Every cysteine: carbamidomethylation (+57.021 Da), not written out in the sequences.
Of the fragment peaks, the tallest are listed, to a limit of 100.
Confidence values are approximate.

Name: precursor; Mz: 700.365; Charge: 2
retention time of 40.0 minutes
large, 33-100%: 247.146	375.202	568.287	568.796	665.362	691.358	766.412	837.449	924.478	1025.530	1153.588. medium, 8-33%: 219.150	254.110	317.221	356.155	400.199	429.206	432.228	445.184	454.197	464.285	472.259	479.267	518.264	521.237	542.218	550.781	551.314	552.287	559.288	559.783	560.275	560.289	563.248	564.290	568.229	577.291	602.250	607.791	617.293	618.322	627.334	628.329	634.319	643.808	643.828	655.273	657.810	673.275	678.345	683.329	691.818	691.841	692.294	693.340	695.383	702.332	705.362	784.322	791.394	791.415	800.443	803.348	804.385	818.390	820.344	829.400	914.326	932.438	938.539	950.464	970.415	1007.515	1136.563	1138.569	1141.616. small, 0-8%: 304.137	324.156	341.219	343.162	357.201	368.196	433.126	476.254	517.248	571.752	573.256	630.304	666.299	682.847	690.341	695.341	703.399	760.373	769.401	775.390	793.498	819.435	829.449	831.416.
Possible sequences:
* FVQTSATNSFIGK (0.99)
Modifications: none
Calculated mass: 1398.7143 Da
Matched intensity: 52%
Bond coverage: 9 of 12
Precursor neutral mass: 1398.715 Da
Order not shown by the fragments: F1-V2, I11-K13
Labelled peaks: 219.15 = a2; 247.15 = b2; 317.22 = y3; 375.20 = b3; 464.29 = y4; 476.25 = b4; 551.31 = y5; 568.29 = y11-18^2; 577.29 = y11^2; 617.29 = b6-17; 618.32 = y12-17^2; 634.32 = b6; 665.36 = y6; 691.36 = precursor-18^2; 691.84 = precursor-17^2; 766.41 = y7; 819.44 = y8-18; 831.42 = b8-18; 837.45 = y8; 924.48 = y9; 1007.52 = y10-18; 1025.53 = y10; 1136.56 = y11-17; 1153.59 = y11

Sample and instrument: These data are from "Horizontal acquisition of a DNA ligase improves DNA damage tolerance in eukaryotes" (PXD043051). The biological source of the sample is Adineta vaga. Sample conditions: material: whole animal soluble protein extract. Digestion protease: trypsin. The instrument in this experiment was timsTOF Pro.